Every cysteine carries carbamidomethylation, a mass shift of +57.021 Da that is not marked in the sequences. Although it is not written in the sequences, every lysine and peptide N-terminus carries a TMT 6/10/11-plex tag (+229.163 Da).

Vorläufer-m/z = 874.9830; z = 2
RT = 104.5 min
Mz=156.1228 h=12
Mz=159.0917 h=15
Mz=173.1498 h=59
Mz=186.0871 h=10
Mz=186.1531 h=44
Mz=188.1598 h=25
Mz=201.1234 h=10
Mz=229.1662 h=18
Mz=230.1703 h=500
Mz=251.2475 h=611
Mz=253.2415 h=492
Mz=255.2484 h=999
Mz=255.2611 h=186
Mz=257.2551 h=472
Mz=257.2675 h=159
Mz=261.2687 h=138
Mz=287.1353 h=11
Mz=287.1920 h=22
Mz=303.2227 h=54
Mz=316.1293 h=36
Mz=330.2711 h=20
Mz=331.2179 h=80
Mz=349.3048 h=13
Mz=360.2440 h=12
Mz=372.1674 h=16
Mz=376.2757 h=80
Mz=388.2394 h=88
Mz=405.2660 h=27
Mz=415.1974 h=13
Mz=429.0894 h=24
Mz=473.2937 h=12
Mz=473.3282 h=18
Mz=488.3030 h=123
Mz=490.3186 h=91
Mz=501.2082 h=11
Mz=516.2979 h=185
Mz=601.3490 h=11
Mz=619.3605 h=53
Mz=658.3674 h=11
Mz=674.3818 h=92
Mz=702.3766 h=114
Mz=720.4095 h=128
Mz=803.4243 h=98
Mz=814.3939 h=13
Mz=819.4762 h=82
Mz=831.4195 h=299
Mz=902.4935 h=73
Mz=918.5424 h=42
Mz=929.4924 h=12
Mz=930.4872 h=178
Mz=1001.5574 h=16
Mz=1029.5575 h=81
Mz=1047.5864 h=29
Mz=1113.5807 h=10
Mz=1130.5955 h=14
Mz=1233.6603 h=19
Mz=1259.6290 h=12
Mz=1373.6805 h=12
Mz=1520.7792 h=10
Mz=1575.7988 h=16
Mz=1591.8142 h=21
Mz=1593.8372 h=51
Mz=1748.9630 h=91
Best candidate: TGQWEVVTENK (very strong, 99%)
PTMs: only the fixed ones | Formula: C72[13C]8H127N17[15N]2O24 | Monoisotopic mass: 1747.9510 Da | Mass error: +0.2 ppm | Matched intensity: 44% | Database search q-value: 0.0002 | Measured neutral mass: 1747.951 Da | Residues whose order the peaks leave open: none
What each peak is:
m/z 159.0917: imm(W)
m/z 230.1703: intact tag
m/z 303.2227: a1
m/z 331.2179: b1
m/z 360.2440: a2
m/z 372.1674: int(GQW)
m/z 376.2757: y1
m/z 388.2394: b2
m/z 415.1974: int(WEV)
m/z 473.2937: y2-17
m/z 488.3030: a3
m/z 490.3186: y2
m/z 501.2082: int(GQWE)
m/z 516.2979: b3
m/z 601.3490: y3-18
m/z 619.3605: y3
m/z 674.3818: a4
m/z 702.3766: b4
m/z 720.4095: y4
m/z 803.4243: a5
m/z 814.3939: b5-17
m/z 819.4762: y5
m/z 831.4195: b5
m/z 902.4935: a6
m/z 918.5424: y6
m/z 930.4872: b6
m/z 1001.5574: a7
m/z 1029.5575: b7
m/z 1047.5864: y7
m/z 1113.5807: b8-17
m/z 1130.5955: b8
m/z 1233.6603: y8
m/z 1373.6805: b10
m/z 1748.9630: parent

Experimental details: The sample originates from Cyprinodon variegatus. Sample conditions: run type: fraction series; material: liver; sex: male; TMT mix: 5 ethinyl estradiol 100 ng/L pools and 5 solvent control (DMSO) pools; time: 7 days exposure. Enzymatic digestion was performed using trypsin. What were the spectra measured on? LTQ Orbitrap Elite.